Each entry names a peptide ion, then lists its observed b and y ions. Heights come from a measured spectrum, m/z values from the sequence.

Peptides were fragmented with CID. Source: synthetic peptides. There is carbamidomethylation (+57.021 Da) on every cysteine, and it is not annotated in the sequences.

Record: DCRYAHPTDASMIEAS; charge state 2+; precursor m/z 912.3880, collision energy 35
419.214  10 (y4)
432.166  20 (b3)
501.217  20 (b8++)
550.254  30 (y5)
558.730  40 (b9++)
594.249  70 (b10++)
595.229  30 (b4)
637.286  60 (y6)
637.765  170 (b11++)
666.266  190 (b5)
696.809  10 (y13++)
703.285  280 (b12++)
708.323  40 (y7)
759.827  330 (b13++)
774.859  30 (y14++)
803.325  999 (b6)
823.350  30 (y8)
824.348  959 (b14++)
854.875  959 (y15++)
859.867  929 (b15++)
900.378  30 (b7)
924.398  10 (y9)
1001.426  60 (b8)
1021.451  360 (y10)
1116.453  230 (b9)
1158.510  90 (y11)
1187.490  90 (b10)
1229.547  20 (y12)
1274.522  40 (b11)
1392.610  20 (y13)
1405.562  50 (b12)
1518.646  20 (b13)

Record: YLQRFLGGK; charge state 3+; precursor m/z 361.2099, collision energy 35
147.113  30 (y1)
261.156  100 (y3)
277.155  150 (b2)
281.161  20 (b4++)
339.208  70 (y6++)
374.240  30 (y4)
403.238  999 (y7++)
411.237  50 (b6++)
459.780  350 (y8++)
521.308  20 (y5)

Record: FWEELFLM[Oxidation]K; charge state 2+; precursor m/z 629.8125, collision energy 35
277.654  20 (y4++)
294.148  140 (y2)
334.155  390 (b2)
407.232  160 (y3)
463.198  140 (b3)
554.301  420 (y4)
556.278  210 (y8++)
592.240  230 (b4)
667.385  170 (y5)
705.324  230 (b5)
796.427  340 (y6)
852.393  240 (b6)
925.470  999 (y7)
965.477  280 (b7)
1111.549  110 (y8)
1112.512  180 (b8)

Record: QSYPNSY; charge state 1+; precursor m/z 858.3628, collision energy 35
379.161  30 (b3)
480.209  999 (y4)
590.257  60 (b5)
643.272  340 (y5)
677.289  120 (b6)

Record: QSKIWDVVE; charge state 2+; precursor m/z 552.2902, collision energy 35
216.098  24 (b2)
229.142  35 (b4++)
247.129  353 (y2)
344.193  24 (b3)
346.197  47 (y3)
379.695  24 (b6++)
429.229  423 (b7++)
444.745  59 (y7++)
457.277  106 (b4)
461.224  212 (y4)
478.764  999 (b8++)
488.261  71 (y8++)
643.356  129 (b5)
647.304  129 (y5)
758.383  141 (b6)
760.388  82 (y6)
857.452  681 (b7)
888.483  59 (y7)
956.520  388 (b8)
975.515  24 (y8)

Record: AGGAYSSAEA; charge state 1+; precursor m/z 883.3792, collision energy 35
420.188  70 (b5)
464.199  80 (y5)
507.220  80 (b6)
594.252  100 (b7)
627.262  120 (y6)
665.289  320 (b8)
698.299  10 (y7)
755.321  40 (y8)
794.332  999 (b9)
812.342  20 (y9)

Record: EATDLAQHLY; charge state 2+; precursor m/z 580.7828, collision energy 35
182.081  150 (y1)
201.087  20 (b2)
295.165  90 (y2)
302.135  20 (b3)
417.162  80 (b4)
430.219  20 (y7++)
432.224  519 (y3)
433.704  110 (b8++)
480.743  100 (y8++)
490.246  200 (b9++)
516.261  20 (y9++)
530.246  150 (b5)
560.283  500 (y4)
601.283  70 (b6)
631.320  999 (y5)
729.341  120 (b7)
744.404  150 (y6)
859.431  120 (y7)
866.400  70 (b8)
960.479  140 (y8)
979.484  180 (b9)